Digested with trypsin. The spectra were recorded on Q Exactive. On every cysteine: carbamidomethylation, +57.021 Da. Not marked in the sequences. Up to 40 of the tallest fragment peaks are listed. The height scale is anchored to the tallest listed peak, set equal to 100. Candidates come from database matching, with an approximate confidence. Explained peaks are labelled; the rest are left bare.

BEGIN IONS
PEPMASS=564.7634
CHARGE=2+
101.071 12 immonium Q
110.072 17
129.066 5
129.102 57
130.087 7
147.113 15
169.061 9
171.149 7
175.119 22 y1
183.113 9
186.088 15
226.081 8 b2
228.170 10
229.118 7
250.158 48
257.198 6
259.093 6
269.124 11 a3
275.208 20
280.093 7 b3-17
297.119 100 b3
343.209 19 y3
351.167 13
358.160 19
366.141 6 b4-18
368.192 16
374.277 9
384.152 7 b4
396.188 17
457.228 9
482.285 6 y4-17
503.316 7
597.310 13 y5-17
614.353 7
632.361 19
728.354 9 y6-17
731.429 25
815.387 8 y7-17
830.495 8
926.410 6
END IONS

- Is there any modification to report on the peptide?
  Yes (cyclisation to pyroglutamate on the N-terminus).

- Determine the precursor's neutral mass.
  Mass (neutral) 1127.512 Da, computed as (m/z − 1.00728) × 2.

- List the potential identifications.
  (pyro)-QNASMDRPAR
Posterior probability: 99%

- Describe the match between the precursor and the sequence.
  The error is -1.7 ppm relative to the theoretical m/z of 564.7644.

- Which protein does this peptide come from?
  Protein arg-6, mitochondrial (arg-6, P54898), residues 545 to 554.

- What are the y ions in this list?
  y1 and y3.